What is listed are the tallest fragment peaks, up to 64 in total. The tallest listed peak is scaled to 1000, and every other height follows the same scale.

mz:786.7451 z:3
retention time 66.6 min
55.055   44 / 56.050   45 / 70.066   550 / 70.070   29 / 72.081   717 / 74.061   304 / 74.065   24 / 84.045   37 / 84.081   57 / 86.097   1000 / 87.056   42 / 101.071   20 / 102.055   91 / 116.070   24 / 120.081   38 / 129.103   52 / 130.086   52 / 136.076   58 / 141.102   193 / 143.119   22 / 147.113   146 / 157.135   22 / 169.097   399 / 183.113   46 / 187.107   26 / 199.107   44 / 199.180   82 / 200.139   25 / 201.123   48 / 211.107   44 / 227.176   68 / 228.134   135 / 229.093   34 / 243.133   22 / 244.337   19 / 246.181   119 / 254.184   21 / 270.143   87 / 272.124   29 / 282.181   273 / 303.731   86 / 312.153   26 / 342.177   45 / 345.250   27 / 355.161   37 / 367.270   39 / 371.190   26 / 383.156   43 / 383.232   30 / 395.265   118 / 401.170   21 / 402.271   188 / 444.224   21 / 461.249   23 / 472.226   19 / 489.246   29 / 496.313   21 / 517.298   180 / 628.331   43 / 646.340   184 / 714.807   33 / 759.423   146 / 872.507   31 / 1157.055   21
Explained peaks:
70.066	immonium P
72.081	immonium V
74.061	y1(2+)
84.045	immonium E-H2O
84.081	immonium K-NH3
86.097	immonium L/I
87.056	immonium N
102.055	immonium E
120.081	immonium F
129.103	y1-H2O
130.086	y1-NH3
141.102	int(PA-CO)
147.113	y1
169.097	int(PA)
183.113	int(VT-H2O)
199.107	int(TP)
199.180	int(LL-CO)
200.139	a2
201.123	int(VT)
211.107	b2-NH3
227.176	int(LL)
228.134	b2
229.093	int(NN)
243.133	int(IE)
246.181	y2
270.143	int(TPA)
272.124	int(N[Deamidated]GV)
282.181	int(PAL)
342.177	b3
345.250	y3
371.190	int(N[Deamidated]GVV)
383.232	int(TPAL)
395.265	int(PALL)
401.170	int(EN[Deamidated]GV)
402.271	y4
461.249	a4
489.246	b4
517.298	y5
628.331	y6-H2O
646.340	y6
759.423	y7
872.507	y8
Assignment: LNNFDNGTEVTPALLIEN[Deamidated]GVVK (0.99)
Elemental formula: C104H168N26O36
Mass error: +0.9 ppm
Intensity explained: 89%
Taxon: Fructobacillus tropaeoli

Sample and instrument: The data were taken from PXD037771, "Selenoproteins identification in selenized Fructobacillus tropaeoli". The sample analysed here came from Fructobacillus tropaeoli. Cell-free extract separated by SEC (Superdex 200) with ICP-MS detection of Se; main peak collected, reduced (DTT), alkylated (iodoacetamide), trypsin digested on filter; nanoLC C18 90 min gradient, Q Exactive HF MS/MS. Experimental condition: strain: CRL 2034; material: cell-free extract; medium: MRSf; time: 24 h growth; extract: size-exclusion chromatography selenium peak fraction, trypsin digest. Enzyme used for proteolysis: trypsin. The instrument in this experiment was Q Exactive HF; ions were fragmented by HCD.